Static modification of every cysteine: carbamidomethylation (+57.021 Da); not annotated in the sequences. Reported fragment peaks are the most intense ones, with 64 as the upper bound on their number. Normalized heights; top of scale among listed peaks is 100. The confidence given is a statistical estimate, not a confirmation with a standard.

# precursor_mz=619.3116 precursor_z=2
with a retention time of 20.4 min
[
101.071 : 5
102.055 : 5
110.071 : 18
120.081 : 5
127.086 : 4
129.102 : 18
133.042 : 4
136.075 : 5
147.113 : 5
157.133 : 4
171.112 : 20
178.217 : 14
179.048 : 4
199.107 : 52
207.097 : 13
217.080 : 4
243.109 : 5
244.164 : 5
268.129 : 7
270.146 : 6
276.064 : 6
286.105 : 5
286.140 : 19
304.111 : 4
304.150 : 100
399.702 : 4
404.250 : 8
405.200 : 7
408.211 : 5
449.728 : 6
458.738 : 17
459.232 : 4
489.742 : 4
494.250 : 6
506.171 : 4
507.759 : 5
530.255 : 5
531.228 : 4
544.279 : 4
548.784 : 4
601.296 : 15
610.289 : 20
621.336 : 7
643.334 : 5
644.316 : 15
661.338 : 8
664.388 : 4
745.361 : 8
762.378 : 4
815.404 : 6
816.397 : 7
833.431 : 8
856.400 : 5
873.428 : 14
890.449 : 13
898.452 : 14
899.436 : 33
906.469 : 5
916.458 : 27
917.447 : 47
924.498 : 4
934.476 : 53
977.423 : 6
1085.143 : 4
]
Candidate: QNAPHITATPTS - almost certain
Formula: C52H84N16O19 | Calculated monoisotopic mass: 1236.6099 Da | Share of listed intensity explained: 67% | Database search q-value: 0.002 | Cleavage: one end was not made by the enzyme | Stretches of unproven order: Q1-N2, P4-I6, T11-S12
Marked peaks:
[
101.071 : 5 = a1+
102.055 : 5 = n/a
110.071 : 18 = imm(H)
120.081 : 5 = n/a
127.086 : 4 = n/a
129.102 : 18 = n/a
133.042 : 4 = n/a
136.075 : 5 = n/a
147.113 : 5 = n/a
157.133 : 4 = n/a
171.112 : 20 = int TP-CO
178.217 : 14 = n/a
179.048 : 4 = n/a
199.107 : 52 = int TP
207.097 : 13 = y2+
217.080 : 4 = n/a
243.109 : 5 = b2+
244.164 : 5 = n/a
268.129 : 7 = n/a
270.146 : 6 = int ATP
276.064 : 6 = n/a
286.105 : 5 = n/a
286.140 : 19 = y3-H2O+
304.111 : 4 = n/a
304.150 : 100 = y3+
399.702 : 4 = n/a
404.250 : 8 = n/a
405.200 : 7 = y4+
408.211 : 5 = b8-H2O++
449.728 : 6 = n/a
458.738 : 17 = b9-H2O++
459.232 : 4 = b9-NH3++
489.742 : 4 = n/a
494.250 : 6 = n/a
506.171 : 4 = n/a
507.759 : 5 = b10-NH3++
530.255 : 5 = b5-H2O+
531.228 : 4 = b5-NH3+
544.279 : 4 = n/a
548.784 : 4 = n/a
601.296 : 15 = n/a
610.289 : 20 = p-H2O++
621.336 : 7 = int PHITAT
643.334 : 5 = b6-H2O+
644.316 : 15 = b6-NH3+
661.338 : 8 = b6+
664.388 : 4 = n/a
745.361 : 8 = b7-NH3+
762.378 : 4 = b7+
815.404 : 6 = b8-H2O+
816.397 : 7 = b8-NH3+
833.431 : 8 = b8+
856.400 : 5 = n/a
873.428 : 14 = n/a
890.449 : 13 = n/a
898.452 : 14 = n/a
899.436 : 33 = n/a
906.469 : 5 = y9-H2O+
916.458 : 27 = b9-H2O+
917.447 : 47 = b9-NH3+
924.498 : 4 = y9+
934.476 : 53 = b9+
977.423 : 6 = n/a
1085.143 : 4 = n/a
]

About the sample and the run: The sample: run type: standard; material: synthetic tryptic peptide pool. The spectra come from Orbitrap Fusion ETD, and fragmentation was by HCD. The peptides are synthetic standards.